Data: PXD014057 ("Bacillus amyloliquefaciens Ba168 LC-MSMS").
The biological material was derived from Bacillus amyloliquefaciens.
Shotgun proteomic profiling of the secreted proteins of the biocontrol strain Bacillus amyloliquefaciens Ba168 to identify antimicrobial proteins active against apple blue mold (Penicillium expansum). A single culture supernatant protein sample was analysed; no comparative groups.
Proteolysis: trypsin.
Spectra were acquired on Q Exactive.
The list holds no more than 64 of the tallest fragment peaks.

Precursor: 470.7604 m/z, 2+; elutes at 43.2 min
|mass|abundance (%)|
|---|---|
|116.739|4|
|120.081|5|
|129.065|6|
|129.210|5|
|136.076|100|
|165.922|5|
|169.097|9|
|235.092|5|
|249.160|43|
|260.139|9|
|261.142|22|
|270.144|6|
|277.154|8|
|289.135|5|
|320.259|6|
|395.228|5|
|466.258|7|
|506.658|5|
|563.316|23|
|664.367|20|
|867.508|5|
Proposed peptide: YLTPAFTK
Reliability: 99%
PTMs: none | Share of listed intensity explained: 75% | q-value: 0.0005 | Observed mass: 939.506 Da | Order not shown by the fragments: Y1-L2, F6-K8
Assigned peaks: 120.08 = imm(F), 136.08 = imm(Y), 169.10 = int. PA, 249.16 = a(2), 270.14 = int. TPA, 277.15 = b(2), 395.23 = y(3), 466.26 = y(4), 563.32 = y(5), 664.37 = y(6)